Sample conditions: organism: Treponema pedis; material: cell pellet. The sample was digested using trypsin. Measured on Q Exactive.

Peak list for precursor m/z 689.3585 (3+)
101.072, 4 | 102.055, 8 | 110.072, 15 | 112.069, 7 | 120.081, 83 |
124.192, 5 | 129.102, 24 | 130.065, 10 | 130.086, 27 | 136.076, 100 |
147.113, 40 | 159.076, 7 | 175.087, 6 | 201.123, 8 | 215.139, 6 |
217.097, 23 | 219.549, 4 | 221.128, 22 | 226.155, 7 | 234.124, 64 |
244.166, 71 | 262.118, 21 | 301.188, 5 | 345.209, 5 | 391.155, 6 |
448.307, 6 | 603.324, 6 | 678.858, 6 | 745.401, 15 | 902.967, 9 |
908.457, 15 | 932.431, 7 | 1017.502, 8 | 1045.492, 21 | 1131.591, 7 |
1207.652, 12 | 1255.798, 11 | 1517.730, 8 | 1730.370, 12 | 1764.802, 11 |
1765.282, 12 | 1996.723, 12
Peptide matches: {"NFEGGRPSSLIYGETLTPK": "99%"}
Formula: C92H144N24O30
Monoisotopic mass: 2065.0480 Da
Precursor error: +2.7 ppm
Bond coverage: 9 of 18
Precursor neutral mass: 2065.054 Da
Ion assignments: immonium E = 102.06, immonium F = 120.08, y1-H2O = 129.10, y1-NH3 = 130.09, immonium Y = 136.08, y1 = 147.11, internal SL = 201.12, a2 = 234.12, y2 = 244.17, b2 = 262.12, y3 = 345.21, b3 = 391.16, y7 = 745.40, y17++ = 902.97, y8 = 908.46, b9 = 932.43, a10 = 1017.50, b10 = 1045.49